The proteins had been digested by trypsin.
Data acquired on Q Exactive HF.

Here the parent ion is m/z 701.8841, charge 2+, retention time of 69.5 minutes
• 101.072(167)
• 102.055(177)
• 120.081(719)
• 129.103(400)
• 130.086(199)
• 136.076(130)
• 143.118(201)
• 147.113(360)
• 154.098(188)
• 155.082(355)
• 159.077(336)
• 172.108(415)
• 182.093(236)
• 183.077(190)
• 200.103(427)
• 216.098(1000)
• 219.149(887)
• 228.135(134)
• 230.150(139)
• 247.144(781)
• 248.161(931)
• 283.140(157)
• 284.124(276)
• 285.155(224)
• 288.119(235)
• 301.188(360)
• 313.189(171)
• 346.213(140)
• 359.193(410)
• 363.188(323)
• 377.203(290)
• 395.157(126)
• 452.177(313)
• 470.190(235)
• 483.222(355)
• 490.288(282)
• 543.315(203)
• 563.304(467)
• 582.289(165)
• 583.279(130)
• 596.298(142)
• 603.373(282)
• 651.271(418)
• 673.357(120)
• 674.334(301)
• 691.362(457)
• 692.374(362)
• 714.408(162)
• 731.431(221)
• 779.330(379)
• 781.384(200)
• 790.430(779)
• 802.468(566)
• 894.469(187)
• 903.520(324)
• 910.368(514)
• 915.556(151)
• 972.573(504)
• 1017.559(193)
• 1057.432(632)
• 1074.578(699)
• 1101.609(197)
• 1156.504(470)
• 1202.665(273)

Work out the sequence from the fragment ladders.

Precursor record: m/z 701.8841 | charge 2+ | neutral mass 1401.754 Da.

y ions, from the C-terminus, starting at water plus a proton (19.018):
y1 147.113: +128.095 = K
y2 248.161: +101.048 = T
y3 363.188: +115.027 = D
y5 563.304: +200.116 = a gap, perhaps L/I + S, or T + V
y6 691.362: +128.058 = Q
y7 790.430: +99.068 = V
y8 903.520: +113.090 = L/I
y9 1017.559: +114.039 = N
y10 1074.578: +57.019 = G
Whole peptide (MH+) minus the last y ion: 328.18 = an open gap

b series read N-terminus first; origin at a proton (1.007):
b2 159.077: +158.070 = a gap, perhaps A + S, or G + T
b3 216.098: +57.021 = G

From b 216.098, y 1074.578 and the neutral mass: 113.09 = L/I

The steps fix {158.070}GLGNLVQ{200.116}DTK, where a mass stands for residues that they leave open. L is written for L/I.

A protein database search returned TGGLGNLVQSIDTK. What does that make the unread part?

158.070 Da is TG, whose residues add up to 158.069.
200.116 Da is SI, whose residues add up to 200.116.
Calculated mass 1401.746 Da; observed 1401.754 Da.

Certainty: strong, 90%
Identified fragments:
ion	m/z
y1	147.113
y2	248.161
y3	363.188
y5	563.304
y6	691.362
y7	790.430
y8	903.520
y9	1017.559
y10	1074.578
b2	159.077
b3	216.098
y1-H2O	129.103
y1-NH3	130.086
y2-H2O	230.150
y6-H2O	673.357
y6-NH3	674.334
b6-NH3	483.222
b7-NH3	596.298
int. GGL	228.135
int. LGN	285.155
imm. Q	101.072
Looks chimeric with: QATEGLAQLIETK (2+, m/z 701.38): b2 200.103, y3 377.203, y4 490.288, y5 603.373, y6 731.431, y7 802.468, y8 915.556, y9 972.573, y10 1101.609, y11 1202.665